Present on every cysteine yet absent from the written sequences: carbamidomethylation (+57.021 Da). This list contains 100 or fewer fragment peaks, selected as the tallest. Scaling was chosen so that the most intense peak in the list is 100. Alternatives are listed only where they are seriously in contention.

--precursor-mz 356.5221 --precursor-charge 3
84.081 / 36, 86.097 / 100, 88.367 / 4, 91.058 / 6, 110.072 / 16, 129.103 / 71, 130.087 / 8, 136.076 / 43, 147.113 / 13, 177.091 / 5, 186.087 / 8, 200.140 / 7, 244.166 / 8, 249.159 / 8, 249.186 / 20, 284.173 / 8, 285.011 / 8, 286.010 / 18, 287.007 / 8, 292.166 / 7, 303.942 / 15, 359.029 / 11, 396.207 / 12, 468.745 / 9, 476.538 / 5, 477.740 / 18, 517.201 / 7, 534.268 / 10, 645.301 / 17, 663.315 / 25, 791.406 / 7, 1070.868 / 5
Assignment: LYKESYHK
Conf.: near certain
Modifications: none
Molecular formula: C50H74N12O14
Calculated mass: 1066.5447 Da
Mass error: -0.3 ppm
Explained intensity: 74%
Bonds covered: 6 of 7
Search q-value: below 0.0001
Protein match: Nebulin (Neb, A0A571BF58)
Stretches of unproven order: S5-Y6
Annotated peaks: 84.08: Imm-K-17, 86.10: Imm-L/I, 110.07: Imm-H, 129.10: y1-18, 130.09: y1-17, 136.08: Imm-Y, 147.11: y1, 249.16: a2, 284.17: y2, 292.17: internal-YK, 396.21: y6^2+, 477.74: y7^2+, 534.27: y4, 645.30: y5-18, 663.32: y5, 791.41: y6

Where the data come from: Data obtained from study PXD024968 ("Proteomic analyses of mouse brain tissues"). Biological source: Mus musculus. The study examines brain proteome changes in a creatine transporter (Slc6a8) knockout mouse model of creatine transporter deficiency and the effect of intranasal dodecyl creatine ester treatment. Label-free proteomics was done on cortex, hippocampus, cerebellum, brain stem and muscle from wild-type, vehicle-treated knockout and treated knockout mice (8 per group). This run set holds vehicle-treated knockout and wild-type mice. Tissue proteins run briefly into an SDS-PAGE gel, single band excised, trypsin digested; label-free shotgun LC-MS/MS on a Q Exactive HF; Mascot search against mouse SwissProt. Protease: trypsin. The instrument in this experiment was Q Exactive HF; ions were fragmented by HCD.